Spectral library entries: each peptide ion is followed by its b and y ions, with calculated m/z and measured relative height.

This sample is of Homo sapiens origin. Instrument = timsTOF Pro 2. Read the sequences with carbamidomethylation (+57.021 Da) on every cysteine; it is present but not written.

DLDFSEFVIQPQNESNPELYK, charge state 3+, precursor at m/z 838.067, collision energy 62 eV
229.118/7480 b2
310.176/6436 y2
344.145/7046 b3
423.260/5044 y3
491.214/3999 b4
552.303/9653 y4
578.246/5913 b5
611.291/5132 y10++
649.356/10000 y5
659.817/6089 y11++
707.288/4521 b6
763.398/4087 y6
780.389/4695 y13++
850.430/2347 y7
854.357/8174 b7
953.425/3999 b8
979.473/5654 y8
1066.509/2695 b9
1093.516/2174 y9
1221.575/6089 y10
1318.627/6348 y11
1446.686/2347 y12
1559.770/3564 y13
1805.907/4521 y15

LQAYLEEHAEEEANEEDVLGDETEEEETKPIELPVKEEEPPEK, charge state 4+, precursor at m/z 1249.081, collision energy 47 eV
147.113/1940 y1
187.108/164 y3++
242.150/1544 b2
276.155/1366 y2
313.187/2008 b3
373.208/956 y3
470.261/10000 y4
476.250/547 b4
492.743/587 b8++
493.245/1243 y8++
589.334/1011 b5
591.306/1038 y10++
592.783/942 b10++
599.304/601 y5
647.848/1161 y11++
657.304/1243 b11++
712.369/560 y12++
718.377/670 b6
721.825/587 b12++
728.346/1503 y6
757.344/942 b13++
768.911/970 y13++
814.365/1803 b14++
817.438/820 y14++
847.420/369 b7
857.389/1011 y7
878.887/942 b15++
881.485/1476 y15++
932.009/1011 y16++
943.408/1052 b16++
984.479/942 b8
985.484/1790 y8
996.530/792 y17++
1000.921/997 b17++
1055.516/833 b9
1061.052/861 y18++
1084.552/328 y9
1125.573/150 y19++
1135.508/451 b20++
1181.605/1748 y10
1184.558/2186 b10
1190.094/123 y20++
1240.618/916 y21++
1294.689/874 y11
1305.139/533 y22++
1313.601/1188 b11
1362.653/1448 y23++
1391.164/2910 y24++
1423.731/1052 y12
1442.643/1229 b12
1447.706/956 y25++
1497.240/901 y26++
1501.631/437 b26++
1513.681/519 b13
1536.816/519 y13
1554.753/656 y27++
1619.275/478 y28++
1627.724/901 b14
1633.868/1708 y14
1683.796/328 y29++
1740.817/574 y30++
1756.766/505 b15
1761.963/738 y15
1776.336/574 y31++
1840.857/123 y32++
1863.011/301 y16
1885.809/178 b16
1906.855/710 b33++
1992.054/683 y17

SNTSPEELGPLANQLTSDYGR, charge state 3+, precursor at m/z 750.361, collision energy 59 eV
395.204/5215 y3
470.230/3496 y8++
510.231/3496 y4
527.252/4846 y9++
597.263/2147 y5
616.257/3252 b6
667.839/3682 y12++
698.310/4663 y6
745.300/2944 b7
811.394/10000 y7
858.384/2822 b8
915.405/1902 b9
939.453/4050 y8
1053.496/7114 y9
1124.533/2086 y10
1391.691/2086 y13
1438.681/675 b14
1551.765/1350 b15

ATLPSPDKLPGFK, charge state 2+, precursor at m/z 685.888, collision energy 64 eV
173.092/7129 b2
294.181/6831 y2
351.203/5840 y3
448.255/10000 y4
561.340/5347 y5
689.434/5049 y6
804.461/2278 y7
901.514/9111 y8
988.546/6040 y9
1085.599/4456 y10